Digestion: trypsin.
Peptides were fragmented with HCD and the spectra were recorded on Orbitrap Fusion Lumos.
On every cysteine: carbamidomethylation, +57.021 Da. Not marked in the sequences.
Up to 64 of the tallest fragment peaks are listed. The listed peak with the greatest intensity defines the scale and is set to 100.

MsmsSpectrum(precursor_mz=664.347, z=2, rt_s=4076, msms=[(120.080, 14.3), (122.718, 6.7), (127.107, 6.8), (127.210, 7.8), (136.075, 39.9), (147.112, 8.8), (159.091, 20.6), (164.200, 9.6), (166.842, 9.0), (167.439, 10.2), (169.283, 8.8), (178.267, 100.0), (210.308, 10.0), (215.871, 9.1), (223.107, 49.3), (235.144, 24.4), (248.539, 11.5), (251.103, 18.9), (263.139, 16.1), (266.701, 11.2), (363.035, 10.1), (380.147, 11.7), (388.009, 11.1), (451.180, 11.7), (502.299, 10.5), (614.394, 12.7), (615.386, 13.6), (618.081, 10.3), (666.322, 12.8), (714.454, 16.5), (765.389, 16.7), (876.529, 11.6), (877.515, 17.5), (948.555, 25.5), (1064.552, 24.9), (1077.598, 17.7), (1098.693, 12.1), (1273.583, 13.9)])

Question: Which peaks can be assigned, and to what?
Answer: [(502.30, "y4"), (615.39, "y5 +L"), (714.45, "y6 +V"), (877.52, "y7 +Y"), (948.56, "y8 +A"), (1077.60, "y9 +E"), (251.10, "b2 +SY"), (380.15, "b3 +E"), (451.18, "b4 +A"), (223.11, "a2"), (136.08, "immonium Y")]

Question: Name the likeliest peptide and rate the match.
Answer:
1) SYEAYVLN[Deamidated]IVR 95%

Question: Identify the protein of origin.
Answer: Sodium/potassium-transporting ATPase subunit beta (ATP1B1, A0A096MRZ6, Papio anubis), residues 97 to 107.

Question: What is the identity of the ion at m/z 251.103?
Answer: The ion b2 accounts for m/z 251.103: the first 2 residues (SY), charge 1+.

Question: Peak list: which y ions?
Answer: y4, y5, y6, y7, y8 and y9.